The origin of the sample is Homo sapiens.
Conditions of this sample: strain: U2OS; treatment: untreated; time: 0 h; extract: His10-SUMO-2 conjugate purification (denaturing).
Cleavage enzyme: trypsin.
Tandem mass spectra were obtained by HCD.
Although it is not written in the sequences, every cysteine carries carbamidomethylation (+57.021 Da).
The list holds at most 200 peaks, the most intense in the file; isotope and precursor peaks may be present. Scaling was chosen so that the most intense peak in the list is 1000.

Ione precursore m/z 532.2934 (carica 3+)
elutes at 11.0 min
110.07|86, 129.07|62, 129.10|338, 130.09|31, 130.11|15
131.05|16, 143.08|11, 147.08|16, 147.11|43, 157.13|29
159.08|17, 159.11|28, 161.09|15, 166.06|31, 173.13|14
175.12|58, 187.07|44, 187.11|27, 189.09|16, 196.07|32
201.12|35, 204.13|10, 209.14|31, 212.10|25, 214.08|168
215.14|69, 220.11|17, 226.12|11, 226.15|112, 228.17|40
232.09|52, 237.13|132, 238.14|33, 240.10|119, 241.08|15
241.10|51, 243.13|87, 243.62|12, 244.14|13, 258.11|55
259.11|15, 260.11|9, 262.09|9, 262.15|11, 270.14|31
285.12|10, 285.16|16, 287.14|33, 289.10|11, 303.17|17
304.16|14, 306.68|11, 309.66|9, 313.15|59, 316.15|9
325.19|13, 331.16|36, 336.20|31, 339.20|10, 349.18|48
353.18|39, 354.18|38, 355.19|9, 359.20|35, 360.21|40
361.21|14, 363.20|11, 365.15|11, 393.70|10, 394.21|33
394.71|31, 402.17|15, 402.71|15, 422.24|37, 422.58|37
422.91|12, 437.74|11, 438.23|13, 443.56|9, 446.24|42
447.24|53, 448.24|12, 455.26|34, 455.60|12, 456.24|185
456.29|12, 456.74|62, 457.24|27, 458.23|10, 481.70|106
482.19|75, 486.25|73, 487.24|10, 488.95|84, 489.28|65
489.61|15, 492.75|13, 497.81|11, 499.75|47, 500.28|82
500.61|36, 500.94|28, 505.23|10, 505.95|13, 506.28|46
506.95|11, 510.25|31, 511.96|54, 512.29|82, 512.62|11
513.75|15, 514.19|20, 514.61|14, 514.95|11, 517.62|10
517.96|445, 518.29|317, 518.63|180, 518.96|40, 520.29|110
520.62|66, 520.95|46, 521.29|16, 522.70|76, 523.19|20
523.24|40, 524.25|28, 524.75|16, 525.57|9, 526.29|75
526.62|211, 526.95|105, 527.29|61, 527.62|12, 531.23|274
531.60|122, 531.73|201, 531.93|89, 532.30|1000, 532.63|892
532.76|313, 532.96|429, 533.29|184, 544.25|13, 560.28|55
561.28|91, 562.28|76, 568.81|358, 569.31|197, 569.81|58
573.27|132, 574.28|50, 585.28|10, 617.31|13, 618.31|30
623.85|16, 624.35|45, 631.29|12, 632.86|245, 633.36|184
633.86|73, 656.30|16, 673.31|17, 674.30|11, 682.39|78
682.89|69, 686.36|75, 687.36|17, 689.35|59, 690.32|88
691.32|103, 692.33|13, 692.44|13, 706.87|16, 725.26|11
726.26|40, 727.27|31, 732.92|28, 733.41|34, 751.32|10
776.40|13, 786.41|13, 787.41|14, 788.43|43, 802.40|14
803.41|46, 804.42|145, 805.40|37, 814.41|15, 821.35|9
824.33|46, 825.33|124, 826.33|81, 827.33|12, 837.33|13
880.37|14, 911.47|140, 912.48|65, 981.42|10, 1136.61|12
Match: [+43.0058]-STVKPKPQLSHSSR, probability 0.99
Molecular formula: C67H115N23O22
Calculated mass: 1593.8587 Da
Mass error: -0.2 ppm
Explained intensity: 29%
Source protein: E3 ubiquitin-protein ligase RBBP6 (RBBP6, Q7Z6E9)
Residues: 1610-1623
Species: Homo sapiens
Neutral mass: 1593.858 Da
Interpreted peaks:
568.81,y10^2
632.86,y11^2
526.62,precursor-NH3^3
569.31,y10^2 isotope
456.24,y8^2
633.36,y11^2 isotope
214.08,b2-H2O
911.47,y8
573.27,y5
520.29,y9^2
526.95,precursor-NH3^3 isotope
110.07,imm. H
488.95,y13^3
682.39,y12^2
686.36,y6
526.29,precursor-H2O^3
633.86,y11^2 2nd isotope
486.25,y4
682.89,y12^2 isotope
912.48,y8 isotope
489.28,y13^3 isotope
456.74,y8^2 isotope
527.29,precursor-NH3^3 2nd isotope
313.15,b3-H2O
175.12,y1
569.81,y10^2 2nd isotope
447.24,y8-H2O^2
232.09,b2
574.28,y5 isotope
349.18,y3
624.35,y11-NH3^2
422.58,y11^3 isotope
422.24,y11^3
331.16,b3
733.41,y13^2 isotope
455.26,b8^2
287.14,y5^2
270.14,b5-NH3^2
732.92,y13^2
457.24,y8^2 2nd isotope
687.36,y6 isotope
303.17,a3
131.05,b1
623.85,b11^2
814.41,y7
527.62,precursor-NH3^3 3rd isotope
1136.61,y10
243.62,y4^2
422.91,y11^3 2nd isotope
262.15,y2
339.20,PQL internal